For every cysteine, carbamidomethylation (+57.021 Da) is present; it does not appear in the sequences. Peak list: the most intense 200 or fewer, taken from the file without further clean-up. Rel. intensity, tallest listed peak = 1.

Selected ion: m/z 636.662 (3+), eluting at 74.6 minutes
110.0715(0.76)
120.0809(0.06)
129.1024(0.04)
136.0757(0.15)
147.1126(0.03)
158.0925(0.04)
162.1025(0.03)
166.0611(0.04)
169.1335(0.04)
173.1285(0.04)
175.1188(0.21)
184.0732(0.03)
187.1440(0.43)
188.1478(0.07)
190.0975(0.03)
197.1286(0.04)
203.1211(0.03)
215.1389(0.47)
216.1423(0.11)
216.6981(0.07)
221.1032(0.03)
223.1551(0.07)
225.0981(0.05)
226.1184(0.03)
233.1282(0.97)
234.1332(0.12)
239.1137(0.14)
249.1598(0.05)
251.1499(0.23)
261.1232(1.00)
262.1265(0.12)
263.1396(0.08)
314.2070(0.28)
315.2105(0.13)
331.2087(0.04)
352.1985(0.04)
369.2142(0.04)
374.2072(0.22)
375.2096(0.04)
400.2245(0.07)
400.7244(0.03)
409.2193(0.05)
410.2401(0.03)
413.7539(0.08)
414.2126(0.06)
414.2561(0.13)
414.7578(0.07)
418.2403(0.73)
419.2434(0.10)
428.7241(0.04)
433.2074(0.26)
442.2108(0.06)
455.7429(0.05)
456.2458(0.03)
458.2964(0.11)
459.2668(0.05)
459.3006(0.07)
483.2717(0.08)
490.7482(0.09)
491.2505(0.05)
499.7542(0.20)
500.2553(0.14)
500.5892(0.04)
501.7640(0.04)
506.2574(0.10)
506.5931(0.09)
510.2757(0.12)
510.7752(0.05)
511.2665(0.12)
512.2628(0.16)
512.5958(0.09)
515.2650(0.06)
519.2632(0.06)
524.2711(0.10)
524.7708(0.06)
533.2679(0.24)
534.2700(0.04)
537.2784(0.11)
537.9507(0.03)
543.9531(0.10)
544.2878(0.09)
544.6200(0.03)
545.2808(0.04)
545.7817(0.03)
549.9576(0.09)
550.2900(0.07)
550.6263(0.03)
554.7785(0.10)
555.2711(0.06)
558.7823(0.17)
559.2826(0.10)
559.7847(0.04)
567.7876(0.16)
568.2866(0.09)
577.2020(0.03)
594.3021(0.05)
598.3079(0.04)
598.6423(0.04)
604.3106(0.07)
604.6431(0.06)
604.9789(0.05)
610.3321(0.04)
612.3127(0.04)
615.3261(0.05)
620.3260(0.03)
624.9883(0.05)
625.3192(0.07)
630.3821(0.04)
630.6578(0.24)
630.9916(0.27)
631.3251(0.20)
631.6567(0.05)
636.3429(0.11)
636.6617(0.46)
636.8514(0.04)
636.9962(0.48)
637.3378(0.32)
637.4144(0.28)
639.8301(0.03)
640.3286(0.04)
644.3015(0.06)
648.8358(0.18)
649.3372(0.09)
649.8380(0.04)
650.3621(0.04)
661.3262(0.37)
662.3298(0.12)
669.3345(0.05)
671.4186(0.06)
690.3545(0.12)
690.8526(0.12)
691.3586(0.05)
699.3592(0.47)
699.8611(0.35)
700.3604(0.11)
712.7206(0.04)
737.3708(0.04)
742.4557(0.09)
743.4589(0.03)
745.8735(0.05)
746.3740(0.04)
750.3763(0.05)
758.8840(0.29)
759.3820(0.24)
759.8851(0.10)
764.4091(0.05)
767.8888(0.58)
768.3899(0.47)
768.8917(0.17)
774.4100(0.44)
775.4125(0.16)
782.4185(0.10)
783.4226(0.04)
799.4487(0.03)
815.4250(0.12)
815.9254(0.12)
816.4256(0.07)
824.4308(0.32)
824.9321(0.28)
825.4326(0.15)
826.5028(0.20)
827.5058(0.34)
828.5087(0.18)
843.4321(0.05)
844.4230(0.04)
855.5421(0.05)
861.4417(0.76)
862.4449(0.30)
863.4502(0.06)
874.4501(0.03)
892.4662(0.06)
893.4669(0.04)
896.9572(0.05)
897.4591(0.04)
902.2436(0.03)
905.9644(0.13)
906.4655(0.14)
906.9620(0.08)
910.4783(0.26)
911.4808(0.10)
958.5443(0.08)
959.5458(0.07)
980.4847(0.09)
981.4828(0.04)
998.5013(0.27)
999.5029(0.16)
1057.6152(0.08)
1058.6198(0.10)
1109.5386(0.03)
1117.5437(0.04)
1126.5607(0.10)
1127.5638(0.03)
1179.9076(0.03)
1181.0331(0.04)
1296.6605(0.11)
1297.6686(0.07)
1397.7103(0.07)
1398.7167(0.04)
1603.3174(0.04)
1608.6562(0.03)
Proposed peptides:
1. PYLHTGLQHSLQDSGVR: 99%
Modified residues: none
Calculated monoisotopic mass: 1906.9650 Da
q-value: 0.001
Species: Phaffia rhodozyma
Neutral mass: 1906.964 Da
Residues whose order the peaks leave open: G15-V16
Fragment assignments: 175.1188 -> y1 +R, 331.2087 -> y3 +GV, 418.2403 -> y4 +S, 533.2679 -> y5 +D, 661.3262 -> y6 +Q, 774.4100 -> y7 +L, 861.4417 -> y8 +S, 998.5013 -> y9 +H, 499.7542 -> y9++, 1126.5607 -> y10 +Q, 620.3260 -> y11++ +L, 1296.6605 -> y12 +G, 648.8358 -> y12++, 1397.7103 -> y13 +T, 699.3592 -> y13++, 767.8888 -> y14++ +H, 512.2628 -> y14+++, 824.4308 -> y15++ +L, 549.9576 -> y15+++, 905.9644 -> y16++ +Y, 604.3106 -> y16+++, 261.1232 -> b2 +PY, 374.2072 -> b3 +L, 511.2665 -> b4 +H, 612.3127 -> b5 +T, 669.3345 -> b6 +G, 782.4185 -> b7 +L, 910.4783 -> b8 +Q, 455.7429 -> b8++, 524.2711 -> b9++ +H, 567.7876 -> b10++ +S, 745.8735 -> b13++ +LQD, 158.0925 -> y1-NH3, 644.3015 -> y6-NH3, 843.4321 -> y8-H2O, 844.4230 -> y8-NH3, 980.4847 -> y9-H2O, 490.7482 -> y9-H2O++, 1109.5386 -> y10-NH3, 554.7785 -> y10-H2O++, 555.2711 -> y10-NH3++, 639.8301 -> y12-H2O++, 640.3286 -> y12-NH3++, 690.3545 -> y13-H2O++, 690.8526 -> y13-NH3++, 758.8840 -> y14-H2O++, 815.4250 -> y15-H2O++, 896.9572 -> y16-H2O++, 594.3021 -> b5-H2O, 764.4091 -> b7-H2O, 892.4662 -> b8-H2O, 1117.5437 -> b10-NH3, 558.7823 -> b10-H2O++, 615.3261 -> b11-H2O++, 233.1282 -> a2, 483.2717 -> a4, 630.6578 -> precursor-H2O+++, 636.6617 -> precursor+++, 221.1032 -> internal-HT-H2O, 223.1551 -> internal-LH-CO, 225.0981 -> internal-HS, 239.1137 -> internal-HT, 251.1499 -> internal-LH, 352.1985 -> internal-LHT, 409.2193 -> internal-LHTG, 414.2126 -> internal-YLH, 110.0715 -> H immonium, 136.0757 -> Y immonium, 234.1332 -> a2 M+1, 262.1265 -> b2 M+1, 375.2096 -> b3 M+1, 419.2434 -> y4 M+1, 456.2458 -> b8++ M+1, 491.2505 -> y9-H2O++ M+1, 500.2553 -> y9++ M+1, 512.5958 -> y14+++ M+1, 524.7708 -> b9++ M+1, 534.2700 -> y5 M+1, 550.2900 -> y15+++ M+1, 550.6263 -> y15+++ M+2, 559.2826 -> b10-H2O++ M+1, 559.7847 -> b10-H2O++ M+2, 568.2866 -> b10++ M+1, 604.6431 -> y16+++ M+1, 604.9789 -> y16+++ M+2, 630.9916 -> precursor-H2O+++ M+1, 631.3251 -> precursor-H2O+++ M+2, 631.6567 -> precursor-H2O+++ M+3, 636.9962 -> precursor+++ M+1, 649.3372 -> y12++ M+1, 649.8380 -> y12++ M+2, 662.3298 -> y6 M+1, 691.3586 -> y13-NH3++ M+1, 699.8611 -> y13++ M+1, 700.3604 -> y13++ M+2, 746.3740 -> b13++ M+1, 759.3820 -> y14-H2O++ M+1, 759.8851 -> y14-H2O++ M+2, 768.3899 -> y14++ M+1, 768.8917 -> y14++ M+2, 775.4125 -> y7 M+1, 783.4226 -> b7 M+1, 815.9254 -> y15-H2O++ M+1, 816.4256 -> y15-H2O++ M+2, 824.9321 -> y15++ M+1, 825.4326 -> y15++ M+2, 862.4449 -> y8 M+1, 863.4502 -> y8 M+2, 893.4669 -> b8-H2O M+1, 897.4591 -> y16-H2O++ M+1, 906.4655 -> y16++ M+1, 906.9620 -> y16++ M+2, 911.4808 -> b8 M+1, 981.4828 -> y9-H2O M+1, 999.5029 -> y9 M+1, 1127.5638 -> y10 M+1, 1297.6686 -> y12 M+1, 1398.7167 -> y13 M+1

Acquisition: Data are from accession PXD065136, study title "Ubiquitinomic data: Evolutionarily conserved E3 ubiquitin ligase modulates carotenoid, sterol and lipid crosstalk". The sample was sourced from Phaffia rhodozyma. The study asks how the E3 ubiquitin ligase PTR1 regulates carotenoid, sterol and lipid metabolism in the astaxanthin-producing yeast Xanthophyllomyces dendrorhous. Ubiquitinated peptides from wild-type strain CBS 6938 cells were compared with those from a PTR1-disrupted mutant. Experimental condition: strain: CBS 6938; material: cells; time: 12 h culture; extract: K-ε-GG ubiquitin remnant peptide enrichment. Enzymatic digestion was performed using trypsin. Fragment spectra were generated by HCD and measured on Q Exactive HF-X.